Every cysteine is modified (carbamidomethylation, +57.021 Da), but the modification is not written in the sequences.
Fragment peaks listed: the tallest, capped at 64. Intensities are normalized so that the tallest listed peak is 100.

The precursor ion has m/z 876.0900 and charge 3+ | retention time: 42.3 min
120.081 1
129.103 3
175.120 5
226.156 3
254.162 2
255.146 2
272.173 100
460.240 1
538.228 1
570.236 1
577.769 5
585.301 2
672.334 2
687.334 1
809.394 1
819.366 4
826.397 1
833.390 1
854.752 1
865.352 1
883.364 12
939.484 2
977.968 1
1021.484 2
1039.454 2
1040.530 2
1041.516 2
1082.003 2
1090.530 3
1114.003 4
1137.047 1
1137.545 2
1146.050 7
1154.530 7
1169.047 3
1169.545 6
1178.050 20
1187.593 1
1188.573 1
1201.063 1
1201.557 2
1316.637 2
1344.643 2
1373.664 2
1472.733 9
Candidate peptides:
1) KPPSEASELTFEGVPM[Oxidation]THSPTDPR [confident]
Mass error: +3.8 ppm
Share of listed intensity explained: 81%
Taxon: Homo sapiens
Measured neutral mass: 2625.248 Da
Identified fragments: 175.120 y_1, 272.173 y_2, 585.301 y_5, 672.334 y_6, 809.394 y_7, 1154.530 y_10, 577.769 y_10^2+, 1201.063 y_22^2+, 833.390 y_23^3+, 226.156 b_2, 826.397 b_8, 939.484 b_9, 1040.530 b_10, 1187.593 b_11, 1316.637 b_12, 1373.664 b_13, 687.334 b_13^2+, 1472.733 b_14, 977.968 b_18^2+, 1021.484 b_19^2+, 1178.050 b_22^2+, 254.162 y_2-H2O, 255.146 y_2-NH3, 1090.530 y_10-CH4SO, 1169.047 b_22-H2O^2+, 1169.545 b_22-NH3^2+, 854.752 precursor-CH4SO^3+, 570.236 int. PM[Oxidation]THS, 120.081 immonium F, 1201.557 y_22^2+ 13C

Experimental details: The specimen is from Homo sapiens. Proteolysis was carried out with trypsin. Fragmentation mode: HCD.